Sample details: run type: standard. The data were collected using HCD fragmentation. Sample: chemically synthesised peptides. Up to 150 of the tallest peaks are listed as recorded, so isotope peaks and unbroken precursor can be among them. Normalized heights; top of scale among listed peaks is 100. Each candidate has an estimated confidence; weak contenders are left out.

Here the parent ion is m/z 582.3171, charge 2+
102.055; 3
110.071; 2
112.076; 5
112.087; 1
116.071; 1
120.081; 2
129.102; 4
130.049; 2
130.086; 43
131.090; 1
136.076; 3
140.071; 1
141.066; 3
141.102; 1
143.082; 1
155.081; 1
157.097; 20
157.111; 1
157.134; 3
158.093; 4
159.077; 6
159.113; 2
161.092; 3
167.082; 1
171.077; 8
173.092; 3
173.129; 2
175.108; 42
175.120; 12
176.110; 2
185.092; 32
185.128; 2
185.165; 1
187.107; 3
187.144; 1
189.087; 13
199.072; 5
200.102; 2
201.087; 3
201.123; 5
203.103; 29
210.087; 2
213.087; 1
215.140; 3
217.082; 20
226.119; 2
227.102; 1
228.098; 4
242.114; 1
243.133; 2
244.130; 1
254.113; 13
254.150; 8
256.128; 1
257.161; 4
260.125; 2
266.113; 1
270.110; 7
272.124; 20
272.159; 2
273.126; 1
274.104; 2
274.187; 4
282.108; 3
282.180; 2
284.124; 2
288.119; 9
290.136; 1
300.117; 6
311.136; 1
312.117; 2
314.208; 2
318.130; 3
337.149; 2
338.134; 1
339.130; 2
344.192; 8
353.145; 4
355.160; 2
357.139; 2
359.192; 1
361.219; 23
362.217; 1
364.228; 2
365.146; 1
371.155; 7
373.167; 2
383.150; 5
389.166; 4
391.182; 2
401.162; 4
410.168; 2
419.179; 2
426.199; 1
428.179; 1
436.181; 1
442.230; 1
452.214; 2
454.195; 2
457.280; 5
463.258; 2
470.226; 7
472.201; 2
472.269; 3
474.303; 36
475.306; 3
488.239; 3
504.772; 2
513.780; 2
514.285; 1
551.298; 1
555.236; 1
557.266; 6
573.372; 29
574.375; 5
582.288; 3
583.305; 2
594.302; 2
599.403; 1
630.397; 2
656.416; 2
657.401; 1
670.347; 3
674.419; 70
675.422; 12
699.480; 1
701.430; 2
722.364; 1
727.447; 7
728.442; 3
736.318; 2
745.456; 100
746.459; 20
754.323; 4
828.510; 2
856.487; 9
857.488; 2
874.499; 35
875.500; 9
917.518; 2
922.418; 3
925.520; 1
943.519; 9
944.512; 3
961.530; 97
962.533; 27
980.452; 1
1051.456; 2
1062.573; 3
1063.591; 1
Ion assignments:
y(7) 745.456
y(9) 961.530
y(6) 674.419
a(2) 175.108
y(4) 474.303
y(8) 874.499
b(2)-H2O 185.092
b(2) 203.103
y(5) 573.372
y(9) iso1 962.533
y(3) 361.219
b(3)-H2O 272.124
y(7) iso1 746.459
int SE 217.082
int TS 189.087
y(1) 175.120
y(6) iso1 675.422
y(8) iso1 875.500
y(8)-H2O 856.487
y(9)-H2O 943.519
int SEA 288.119
int ATV-H2O 254.150
int TS-H2O 171.077
y(3)-NH3 344.192
y(7)-H2O 727.447
int SEA-H2O 270.110
int TSE-H2O 300.117
y(5) iso1 574.375
int SE-H2O 199.072
y(4)-NH3 457.280
int TV 201.123
int TSEA 389.166
y(2)-NH3 257.161
y(2) 274.187
y(1)-NH3 158.093
int EA 201.087
y(4) iso1 475.306
int TS-CO 161.092
int AT 173.092
immonium E 102.055
int TSE 318.130
int SV 187.107
y(10) 1062.573
y(9)-H2O++ 472.269
y(8)-H2O iso1 857.488
int TV-CO 173.129
y(7)-H2O++ 364.228
int ATV 272.159
int SV-CO 159.113
b(5)-H2O 472.201
b(4) 419.179
a(2) iso1 176.110
int TVI 314.208
a(4) 391.182
immonium R-NH3 112.087
b(3)-H2O iso1 273.126
int AT-H2O 155.081
b(3) 290.136
Likeliest peptide: TTSEATVISVR, very high
Mods: none; Molecular formula: C48H86N14O19; Calculated mass: 1162.6194 Da; Error: +0.2 ppm; Matched intensity: 74%; Neutral mass: 1162.620 Da; Order not fixed by the main ion series: none